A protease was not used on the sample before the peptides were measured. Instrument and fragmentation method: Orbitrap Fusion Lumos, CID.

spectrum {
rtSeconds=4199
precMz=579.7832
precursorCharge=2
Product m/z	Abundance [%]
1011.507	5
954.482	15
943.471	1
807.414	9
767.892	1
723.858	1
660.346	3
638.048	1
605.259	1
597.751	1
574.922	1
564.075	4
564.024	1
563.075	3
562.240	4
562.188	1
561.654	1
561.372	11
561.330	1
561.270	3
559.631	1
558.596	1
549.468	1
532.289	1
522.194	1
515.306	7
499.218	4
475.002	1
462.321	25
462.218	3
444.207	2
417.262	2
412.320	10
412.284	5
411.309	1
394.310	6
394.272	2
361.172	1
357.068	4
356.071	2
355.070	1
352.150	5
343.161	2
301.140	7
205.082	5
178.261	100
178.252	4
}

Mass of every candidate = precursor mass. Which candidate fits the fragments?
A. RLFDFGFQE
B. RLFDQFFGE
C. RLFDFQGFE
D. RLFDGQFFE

B, i.e. RLFDQFFGE.

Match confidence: 0.99
Fragment annotation: 954.482 (b7) | 807.414 (b6) | 1011.507 (b8) | 352.150 (y3) | 205.082 (y2) | 499.218 (y4) | 660.346 (b5) | 417.262 (b3) | 532.289 (b4)